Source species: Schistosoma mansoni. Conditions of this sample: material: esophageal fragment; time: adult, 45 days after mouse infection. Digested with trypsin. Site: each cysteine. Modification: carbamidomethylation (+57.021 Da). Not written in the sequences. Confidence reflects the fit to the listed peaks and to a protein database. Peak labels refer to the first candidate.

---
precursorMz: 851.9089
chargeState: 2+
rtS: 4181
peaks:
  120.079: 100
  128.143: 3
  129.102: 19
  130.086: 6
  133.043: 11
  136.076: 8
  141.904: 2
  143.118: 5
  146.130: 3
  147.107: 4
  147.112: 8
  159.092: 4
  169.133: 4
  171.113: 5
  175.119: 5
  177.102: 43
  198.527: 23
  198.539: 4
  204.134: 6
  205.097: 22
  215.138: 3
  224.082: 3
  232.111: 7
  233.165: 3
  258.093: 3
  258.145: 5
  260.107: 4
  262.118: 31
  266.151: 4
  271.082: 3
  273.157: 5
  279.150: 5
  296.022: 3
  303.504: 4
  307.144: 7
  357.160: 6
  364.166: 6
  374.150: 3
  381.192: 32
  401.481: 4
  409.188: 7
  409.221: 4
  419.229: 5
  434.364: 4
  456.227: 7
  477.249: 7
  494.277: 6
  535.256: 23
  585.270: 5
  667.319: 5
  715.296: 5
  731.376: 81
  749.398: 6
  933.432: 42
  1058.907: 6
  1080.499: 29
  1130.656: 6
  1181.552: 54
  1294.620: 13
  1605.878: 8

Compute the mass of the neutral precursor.
With 1.00728 as the proton mass, (m/z − 1.00728) × 2 = 1701.803 Da.

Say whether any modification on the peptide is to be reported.
No modification to report.

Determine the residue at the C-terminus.
Lysine, symbol K.

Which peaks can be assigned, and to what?
- y1, 147.11
- y4, 535.26
- y6, 731.38
- y8, 933.43
- y9, 1080.50
- y10, 1181.55
- y11, 1294.62
- b2, 205.10
- b3, 262.12
- b4, 409.19
- y1-H2O, 129.10
- y1-NH3, 130.09
- y2-H2O, 258.15
- a2, 177.10
- a4, 381.19
- int. IT, 215.14
- int. VC-CO, 232.11
- int. VC, 260.11
- int. PVC, 357.16
- int. GFIT, 419.23
- int. PVCV, 456.23
- int. PVCVE, 585.27
- F immonium, 120.08
- C(cam) immonium, 133.04

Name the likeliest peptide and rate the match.
GFGFITFSDPVCVEK (confidence 99%)